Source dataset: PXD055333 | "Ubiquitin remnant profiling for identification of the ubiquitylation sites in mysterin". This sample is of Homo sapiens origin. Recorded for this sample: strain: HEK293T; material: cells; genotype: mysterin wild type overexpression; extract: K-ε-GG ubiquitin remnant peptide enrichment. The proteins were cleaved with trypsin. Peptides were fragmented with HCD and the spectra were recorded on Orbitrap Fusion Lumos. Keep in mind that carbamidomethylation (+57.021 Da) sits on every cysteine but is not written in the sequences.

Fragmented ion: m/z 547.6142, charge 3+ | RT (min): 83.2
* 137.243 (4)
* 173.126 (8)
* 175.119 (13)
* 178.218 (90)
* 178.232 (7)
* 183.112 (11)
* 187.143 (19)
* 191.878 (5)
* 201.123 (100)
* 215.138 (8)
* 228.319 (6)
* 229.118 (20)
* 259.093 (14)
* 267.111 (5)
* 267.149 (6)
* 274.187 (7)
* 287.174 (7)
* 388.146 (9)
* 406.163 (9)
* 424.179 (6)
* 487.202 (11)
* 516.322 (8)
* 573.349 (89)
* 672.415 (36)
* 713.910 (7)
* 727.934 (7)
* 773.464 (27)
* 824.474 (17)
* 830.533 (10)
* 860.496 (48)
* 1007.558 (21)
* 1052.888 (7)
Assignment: DLEEFFSTVGK[+114.0429]VR [confident]
Theoretical neutral mass: 1639.8206 Da | Share of listed intensity explained: 65% | Protein: RNA-binding protein 39 (RBM39, Q14498) | Taxon: Homo sapiens | Observed mass: 1639.821 Da | Order taken from the database: D1-L2
Peak identities: y1 175.12 | y2 274.19 | y3 516.32 | y4 573.35 | y4^2 287.17 | y5 672.42 | y6 773.46 | y7 860.50 | y8 1007.56 | b2 229.12 | b4 487.20 | a2 201.12 | internal EE 259.09 | internal EEF-18 388.15 | internal EEF 406.16